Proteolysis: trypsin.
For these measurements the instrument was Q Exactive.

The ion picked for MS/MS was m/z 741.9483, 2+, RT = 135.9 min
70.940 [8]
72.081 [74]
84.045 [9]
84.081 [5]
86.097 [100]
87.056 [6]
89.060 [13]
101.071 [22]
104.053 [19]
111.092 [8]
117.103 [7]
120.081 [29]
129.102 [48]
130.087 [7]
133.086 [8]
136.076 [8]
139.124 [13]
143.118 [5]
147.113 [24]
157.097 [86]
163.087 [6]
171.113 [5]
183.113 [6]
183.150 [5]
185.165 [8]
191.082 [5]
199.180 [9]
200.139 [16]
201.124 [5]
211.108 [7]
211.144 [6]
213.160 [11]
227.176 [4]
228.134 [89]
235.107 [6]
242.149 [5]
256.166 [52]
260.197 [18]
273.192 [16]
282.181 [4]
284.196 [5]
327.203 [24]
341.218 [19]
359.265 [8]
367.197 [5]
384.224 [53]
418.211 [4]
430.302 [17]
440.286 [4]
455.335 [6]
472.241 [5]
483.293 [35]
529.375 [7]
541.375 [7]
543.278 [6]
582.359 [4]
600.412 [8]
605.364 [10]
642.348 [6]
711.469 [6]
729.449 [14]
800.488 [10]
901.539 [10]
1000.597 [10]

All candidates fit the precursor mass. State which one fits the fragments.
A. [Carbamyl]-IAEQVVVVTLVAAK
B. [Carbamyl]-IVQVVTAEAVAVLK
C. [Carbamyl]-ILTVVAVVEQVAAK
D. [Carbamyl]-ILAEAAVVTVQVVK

Final answer: B, [Carbamyl]-IVQVVTAEAVAVLK. Ion matches (b and y): 3 for A, 15 for B, 2 for C and 3 for D.

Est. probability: 90%
Peaks accounted for:
| m/z | ion |
|---|---|
| 86.10 | imm L/I |
| 228.13 | int VQ |
| 157.10 | b_1 |
| 72.08 | imm V |
| 384.22 | b_3 |
| 256.17 | b_2 |
| 129.10 | a_1 |
| 483.29 | b_4 |
| 147.11 | y_1 |
| 327.20 | int VQV |
| 101.07 | imm Q |
| 341.22 | int AVAV |
| 260.20 | y_2 |
| 430.30 | y_4 |
| 200.14 | int VQ-CO |
| 729.45 | y_7 |
| 213.16 | int VL |
| 800.49 | y_8 |
| 605.36 | y_12-H2O²⁺ |
| 1000.60 | y_10 |
| 901.54 | y_9 |
| 84.05 | imm E-H2O |
| 600.41 | y_6 |
| 359.27 | y_3 |
| 185.17 | int VL-CO |
| 529.38 | y_5 |
| 130.09 | y_1-NH3 |
| 183.11 | int VT-H2O |
| 171.11 | int AV |
| 367.20 | b_3-NH3 |
| 242.15 | int AVA |
| 201.12 | int VT |
| 84.08 | imm K-NH3 |
| 284.20 | int AVL |
| 143.12 | int AV-CO |
| 582.36 | b_5 |